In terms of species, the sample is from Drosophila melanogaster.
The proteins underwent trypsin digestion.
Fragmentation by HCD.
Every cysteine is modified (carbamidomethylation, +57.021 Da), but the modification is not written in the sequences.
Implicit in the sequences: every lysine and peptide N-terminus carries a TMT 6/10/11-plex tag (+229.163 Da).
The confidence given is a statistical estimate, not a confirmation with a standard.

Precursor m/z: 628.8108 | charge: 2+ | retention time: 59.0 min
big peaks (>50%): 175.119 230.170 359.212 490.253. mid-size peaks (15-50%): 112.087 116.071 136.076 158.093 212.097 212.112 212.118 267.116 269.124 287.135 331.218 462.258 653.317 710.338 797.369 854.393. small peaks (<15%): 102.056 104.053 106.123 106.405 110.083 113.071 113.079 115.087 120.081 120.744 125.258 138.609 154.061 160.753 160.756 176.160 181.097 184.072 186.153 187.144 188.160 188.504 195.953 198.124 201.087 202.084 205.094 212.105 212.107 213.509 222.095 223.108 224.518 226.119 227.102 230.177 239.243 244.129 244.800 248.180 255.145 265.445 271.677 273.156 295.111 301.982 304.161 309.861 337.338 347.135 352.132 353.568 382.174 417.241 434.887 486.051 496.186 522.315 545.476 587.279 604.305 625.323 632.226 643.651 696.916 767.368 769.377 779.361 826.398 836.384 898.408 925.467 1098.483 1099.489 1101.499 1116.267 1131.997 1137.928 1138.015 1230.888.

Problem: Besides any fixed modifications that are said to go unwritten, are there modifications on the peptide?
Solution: None.

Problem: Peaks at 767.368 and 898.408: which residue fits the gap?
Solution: The gap equals 131.040 and corresponds to methionine (M), which has a residue mass of 131.040.

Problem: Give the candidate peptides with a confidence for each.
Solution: EMYGSGVER
Match confidence: near certain

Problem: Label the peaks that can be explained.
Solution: imm E (102.06), imm M (104.05), imm R-17 (112.09), imm Y (136.08), y1-17 (158.09), y1 (175.12), internal-GSG-18 (184.07), internal-GSG (202.08), internal-SGV-18 (226.12), cleaved tag (230.17), internal-SGV (244.13), internal-MY-28 (267.12), y2-17 (287.14), internal-MY (295.11), y2 (304.16), a1 (331.22), internal-MYG (352.13), b1 (359.21), a2 (462.26), b2 (490.25), y6-17 (587.28), y6 (604.31), a3 (625.32), b3 (653.32), b4 (710.34), y7 (767.37), a5 (769.38), b5-18 (779.36), b5 (797.37), a6 (826.40), b6-18 (836.38), b6 (854.39), y8 (898.41)

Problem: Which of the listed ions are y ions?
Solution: y1, y2, y6, y7 and y8.

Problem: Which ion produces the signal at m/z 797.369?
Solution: m/z 797.369 is identified as b5, representing the first 5 residues (EMYGS), charge 1+.

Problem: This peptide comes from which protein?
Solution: Replication factor C subunit 3 (RfC38, Q7KLW6), residues 97 to 105.

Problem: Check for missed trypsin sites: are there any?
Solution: No missed cleavages.